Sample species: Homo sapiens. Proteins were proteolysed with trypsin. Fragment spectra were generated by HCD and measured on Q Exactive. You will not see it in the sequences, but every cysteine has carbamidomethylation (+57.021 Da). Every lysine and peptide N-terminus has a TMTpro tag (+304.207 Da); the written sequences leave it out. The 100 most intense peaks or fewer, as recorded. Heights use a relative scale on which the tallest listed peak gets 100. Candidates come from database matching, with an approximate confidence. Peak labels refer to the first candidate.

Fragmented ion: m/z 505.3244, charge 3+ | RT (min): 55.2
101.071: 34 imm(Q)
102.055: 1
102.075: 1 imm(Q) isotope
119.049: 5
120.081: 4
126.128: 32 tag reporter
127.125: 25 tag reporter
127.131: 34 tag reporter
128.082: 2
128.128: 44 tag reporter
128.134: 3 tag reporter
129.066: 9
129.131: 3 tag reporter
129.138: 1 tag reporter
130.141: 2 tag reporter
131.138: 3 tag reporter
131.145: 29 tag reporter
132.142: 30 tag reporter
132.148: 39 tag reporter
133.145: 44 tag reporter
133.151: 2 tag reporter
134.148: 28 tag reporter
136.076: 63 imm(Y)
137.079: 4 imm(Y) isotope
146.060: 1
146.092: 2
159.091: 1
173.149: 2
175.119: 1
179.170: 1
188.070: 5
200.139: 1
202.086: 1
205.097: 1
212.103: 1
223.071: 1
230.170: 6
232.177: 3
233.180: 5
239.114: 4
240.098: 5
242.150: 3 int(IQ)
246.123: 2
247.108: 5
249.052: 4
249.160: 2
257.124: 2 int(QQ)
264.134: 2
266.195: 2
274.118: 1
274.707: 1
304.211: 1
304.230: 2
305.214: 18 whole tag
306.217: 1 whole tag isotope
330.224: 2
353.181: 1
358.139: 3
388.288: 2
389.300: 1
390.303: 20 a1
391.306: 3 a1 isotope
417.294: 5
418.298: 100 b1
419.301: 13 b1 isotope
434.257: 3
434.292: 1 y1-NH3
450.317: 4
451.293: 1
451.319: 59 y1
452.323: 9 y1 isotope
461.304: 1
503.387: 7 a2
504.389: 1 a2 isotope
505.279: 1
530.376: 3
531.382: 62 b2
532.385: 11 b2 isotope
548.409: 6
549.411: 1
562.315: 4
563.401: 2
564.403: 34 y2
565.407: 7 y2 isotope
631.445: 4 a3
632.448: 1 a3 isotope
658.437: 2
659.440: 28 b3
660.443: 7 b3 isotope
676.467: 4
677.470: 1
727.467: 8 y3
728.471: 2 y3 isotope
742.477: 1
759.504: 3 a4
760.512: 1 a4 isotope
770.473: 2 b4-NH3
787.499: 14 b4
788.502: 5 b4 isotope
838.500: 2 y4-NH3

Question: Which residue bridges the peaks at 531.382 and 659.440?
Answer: Spacing 128.058 -> glutamine (Q), residue mass 128.059.

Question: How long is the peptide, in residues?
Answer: 7 residues long.

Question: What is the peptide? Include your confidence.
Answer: LIQQYLK - very high

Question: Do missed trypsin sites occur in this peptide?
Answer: No missed sites.

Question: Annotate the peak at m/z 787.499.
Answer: That peak, m/z 787.499, is b4: the first 4 residues (LIQQ), charge 1+.